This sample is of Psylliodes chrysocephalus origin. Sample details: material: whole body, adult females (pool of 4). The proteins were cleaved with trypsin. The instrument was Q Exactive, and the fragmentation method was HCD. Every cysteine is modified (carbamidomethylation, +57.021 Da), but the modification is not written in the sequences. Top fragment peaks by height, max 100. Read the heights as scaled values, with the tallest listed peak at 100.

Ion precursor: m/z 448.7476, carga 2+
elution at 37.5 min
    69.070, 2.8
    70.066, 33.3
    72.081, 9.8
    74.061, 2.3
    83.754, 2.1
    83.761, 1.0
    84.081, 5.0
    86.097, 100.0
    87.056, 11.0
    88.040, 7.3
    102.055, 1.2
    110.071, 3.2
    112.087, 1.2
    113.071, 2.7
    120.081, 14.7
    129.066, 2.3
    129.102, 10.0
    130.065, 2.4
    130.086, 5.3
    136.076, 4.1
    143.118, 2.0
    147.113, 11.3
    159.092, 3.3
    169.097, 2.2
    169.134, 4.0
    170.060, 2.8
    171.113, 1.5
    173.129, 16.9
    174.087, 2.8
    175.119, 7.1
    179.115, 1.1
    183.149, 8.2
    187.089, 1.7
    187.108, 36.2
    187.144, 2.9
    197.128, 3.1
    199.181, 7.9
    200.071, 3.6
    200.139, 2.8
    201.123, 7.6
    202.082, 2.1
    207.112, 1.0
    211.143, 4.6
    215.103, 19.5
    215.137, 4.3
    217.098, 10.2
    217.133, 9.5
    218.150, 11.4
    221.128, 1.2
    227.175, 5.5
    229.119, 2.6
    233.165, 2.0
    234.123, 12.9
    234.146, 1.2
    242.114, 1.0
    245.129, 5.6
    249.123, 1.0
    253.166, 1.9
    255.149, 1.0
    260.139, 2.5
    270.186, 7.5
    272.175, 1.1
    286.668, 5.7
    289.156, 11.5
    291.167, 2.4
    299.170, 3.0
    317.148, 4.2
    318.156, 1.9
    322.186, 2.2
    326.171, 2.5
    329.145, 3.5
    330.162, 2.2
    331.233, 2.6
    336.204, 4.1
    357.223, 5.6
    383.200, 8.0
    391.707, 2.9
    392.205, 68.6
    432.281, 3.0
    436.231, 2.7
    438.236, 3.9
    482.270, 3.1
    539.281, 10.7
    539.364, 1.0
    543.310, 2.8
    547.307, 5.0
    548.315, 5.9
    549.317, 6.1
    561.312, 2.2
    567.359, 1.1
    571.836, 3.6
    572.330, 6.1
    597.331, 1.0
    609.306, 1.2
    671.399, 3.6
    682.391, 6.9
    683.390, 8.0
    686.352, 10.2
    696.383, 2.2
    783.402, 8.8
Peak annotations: 147.11 -> y1+ +K, 234.15 -> y2+ +S, 291.17 -> y3+ +G, 438.24 -> y4+ +F, 539.28 -> y5+ +T, 686.35 -> y6+ +F, 783.40 -> y7+ +P, 392.21 -> y7++, 211.14 -> b2+ +IP, 129.10 -> y1-H2O+, 130.09 -> y1-NH3+, 383.20 -> y7-H2O++, 183.15 -> a2+, 217.13 -> int(PF-CO), 221.13 -> int(FT-CO), 245.13 -> int(PF), 249.12 -> int(FT), 70.07 -> imm(P), 74.06 -> imm(T), 84.08 -> imm(K-NH3), 86.10 -> imm(L/I), 120.08 -> imm(F)
Best hit: IPFTFGSK, probability 0.99
Formula: C44H65N9O11
Theoretical neutral mass: 895.4804 Da
Precursor mass error: +0.3 ppm
Explained intensity: 47%
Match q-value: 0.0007
Protein match: Ku domain-containing protein (PSYICH_LOCUS2976, A0A9P0G8Q2)
Location: 224-231
Precursor neutral mass: 895.481 Da
Probable co-eluting peptide: SLRPLDIDTIAK [z=3] - 201.12 -> b2+, 218.15 -> y2+, 331.23 -> y3+, 357.22 -> b3+, 432.28 -> y4+, 547.31 -> y5+, 567.36 -> b5+, 682.39 -> b6+